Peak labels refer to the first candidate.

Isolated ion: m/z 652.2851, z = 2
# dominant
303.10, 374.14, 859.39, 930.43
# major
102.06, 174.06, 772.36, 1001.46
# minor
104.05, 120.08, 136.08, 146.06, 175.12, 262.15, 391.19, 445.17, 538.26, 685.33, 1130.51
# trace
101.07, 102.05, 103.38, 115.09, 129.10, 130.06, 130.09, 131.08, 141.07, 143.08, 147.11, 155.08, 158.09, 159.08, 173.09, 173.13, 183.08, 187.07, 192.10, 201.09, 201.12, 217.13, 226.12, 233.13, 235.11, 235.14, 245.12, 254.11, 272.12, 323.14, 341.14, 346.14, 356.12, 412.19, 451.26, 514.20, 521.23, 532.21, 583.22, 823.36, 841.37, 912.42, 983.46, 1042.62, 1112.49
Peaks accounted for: imm(E) = 102.06 | imm(M) = 104.05 | internal-AA-CO = 115.09 | imm(F) = 120.08 | internal-AS-CO = 131.08 | internal-AS-H2O = 141.07 | internal-AA = 143.08 | a1 = 146.06 | y1-NH3 = 158.09 | internal-AS = 159.08 | internal-EA-CO = 173.09 | b1 = 174.06 | y1 = 175.12 | internal-EA-H2O = 183.08 | internal-EA = 201.09 | internal-SF = 235.11 | y2-NH3 = 245.12 | internal-EAA-H2O = 254.11 | y2 = 262.15 | internal-EAA = 272.12 | b2 = 303.10 | a3 = 346.14 | b3-H2O = 356.12 | b3 = 374.14 | y3 = 391.19 | b4 = 445.17 | b5-H2O = 514.20 | y4-NH3 = 521.23 | b5 = 532.21 | y4 = 538.26 | y5 = 685.33 | y6 = 772.36 | y7 = 859.39 | y8-H2O = 912.42 | y8 = 930.43 | y9-H2O = 983.46 | y9 = 1001.46 | y10-H2O = 1112.49 | y10 = 1130.51
Assignment: [+42.0106]-MEAASSFFESR [0.99]
PTMs: acetylation on the N-terminus; Formula: C56H82N14O20S; Theoretical neutral mass: 1302.5551 Da; Share of listed intensity explained: 88%; Cleavages seen: 10 of 10; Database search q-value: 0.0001; Order not fixed by the main ion series: none

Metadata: Species: Marchantia polymorpha. The sample: run type: fraction series; material: thallus with rhizoids; pooled conditions: Tak-1, Tak-2, Mpfer-1, Mpmri-1; extract: strong cation exchange fractionation; fraction: SCX fraction 5. Proteins were subjected to digestion with trypsin. Mass spectrometer Q Exactive Plus, fragmentation HCD.